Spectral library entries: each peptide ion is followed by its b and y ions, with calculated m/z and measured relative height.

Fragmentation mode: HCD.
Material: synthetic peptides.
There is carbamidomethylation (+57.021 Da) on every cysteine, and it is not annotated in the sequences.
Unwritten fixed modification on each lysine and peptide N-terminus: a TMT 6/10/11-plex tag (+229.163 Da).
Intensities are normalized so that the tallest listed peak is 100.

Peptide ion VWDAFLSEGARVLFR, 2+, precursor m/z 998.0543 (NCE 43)
175.119 39 y1, 322.187 9 y2, 329.239 100 b1
409.753 5 y7^2, 435.271 9 y3, 515.318 19 b2
517.791 2 y9^2, 534.340 14 y4, 630.345 98 b3
647.867 2 y11^2, 683.385 18 y12^2, 701.382 33 b4
731.388 7 b11^2, 740.899 1 y13^2, 818.500 7 y7
837.464 1 b13^2, 848.450 27 b5, 910.998 2 b14^2
961.534 12 b6, 1034.574 2 y9, 1048.567 5 b7
1147.658 1 y10, 1177.609 3 b8, 1365.764 3 y12

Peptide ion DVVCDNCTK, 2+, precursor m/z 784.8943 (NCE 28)
345.197 45 b1, 376.276 15 y1, 444.266 53 b2
477.323 7 y2, 543.334 51 b3, 637.354 11 y3
703.365 12 b4, 751.397 100 y4, 818.392 88 b5
866.424 14 y5, 1026.455 41 y6, 1125.523 30 y7
1193.513 9 b8, 1224.591 20 y8

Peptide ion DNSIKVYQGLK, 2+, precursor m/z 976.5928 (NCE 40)
345.197 44 b1, 376.276 84 y1, 459.240 26 b2
489.360 15 y2, 508.811 9 b5^2, 546.272 59 b3
546.381 56 y3, 639.877 8 b7^2, 647.418 5 y7^2
659.356 45 b4, 674.440 23 y4, 703.906 7 b8^2
732.417 10 b9^2, 804.498 29 y10^2, 837.503 52 y5
936.572 25 y6, 1016.614 100 b5, 1115.682 41 b6
1278.746 17 b7, 1293.829 13 y7, 1406.804 15 b8
1463.826 7 b9

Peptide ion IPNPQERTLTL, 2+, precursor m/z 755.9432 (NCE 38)
132.102 2 y1, 233.150 5 y2, 343.254 85 b1
440.307 2 b2, 479.272 3 y8^2, 532.806 6 b7^2
554.350 19 b3, 583.330 2 b8^2, 603.382 10 y5
639.872 3 b9^2, 690.396 3 b10^2, 732.425 3 y6
779.461 5 b5, 860.484 1 y7, 908.504 6 b6
957.536 20 y8, 1071.579 4 y9, 1168.632 100 y10

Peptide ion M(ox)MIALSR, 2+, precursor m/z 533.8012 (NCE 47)
175.119 100 y1, 262.151 14 y2, 375.235 8 y3
446.272 17 y4, 508.246 18 b2, 559.356 16 y5
621.330 9 b3, 692.367 4 b4

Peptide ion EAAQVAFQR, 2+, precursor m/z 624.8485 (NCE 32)
175.119 63 y1, 359.213 37 b1, 430.250 20 b2
501.287 23 b3, 521.283 11 y4, 620.352 13 y5
629.346 84 b4, 728.414 59 b5, 748.410 12 y6
799.451 100 b6, 819.447 35 y7, 890.484 68 y8
946.520 40 b7, 1074.578 31 b8

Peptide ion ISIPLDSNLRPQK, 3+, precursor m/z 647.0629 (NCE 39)
301.197 9 y3^2, 343.254 29 b1, 376.276 20 y1
430.286 43 b2, 435.790 3 y5^2, 504.334 6 y2
536.327 100 y7^2, 543.370 49 b3, 593.841 3 y8^2
601.387 54 y3, 669.901 9 b10^2, 698.909 60 y10^2
753.507 6 b5, 755.451 9 y11^2, 798.967 26 y12^2
868.534 26 b6, 1069.609 6 b8, 1071.647 3 y7
1396.811 17 y10

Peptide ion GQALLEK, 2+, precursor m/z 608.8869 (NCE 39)
287.192 35 b1, 376.276 100 y1, 415.250 63 b2
486.287 71 b3, 505.318 51 y2, 599.371 86 b4
618.402 52 y3, 712.456 43 b5, 731.486 34 y4
802.524 30 y5, 841.498 41 b6, 930.582 7 y6

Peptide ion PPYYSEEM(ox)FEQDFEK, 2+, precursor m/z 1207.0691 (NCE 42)
327.223 20 b1, 376.276 100 y1, 424.276 6 b2
505.318 29 y2, 587.339 45 b3, 652.387 86 y3
750.402 37 b4, 767.414 21 y4, 837.434 18 b5
895.472 8 y5, 966.477 27 b6, 1024.515 6 y6
1095.520 17 b7, 1171.583 9 y7

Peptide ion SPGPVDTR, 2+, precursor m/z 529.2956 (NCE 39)
175.119 31 y1, 276.167 100 y2, 317.202 24 b1
391.194 1 y3, 471.276 15 b3, 644.336 2 y6
667.398 5 b5, 741.389 12 y7, 782.425 27 b6

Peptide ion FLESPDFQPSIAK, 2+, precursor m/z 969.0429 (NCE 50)
376.276 17 y1, 377.239 100 b1, 447.313 15 y2
490.323 36 b2, 560.397 3 y3, 619.365 32 b3
647.429 2 y4, 706.397 9 b4, 744.482 4 y5
918.477 9 b6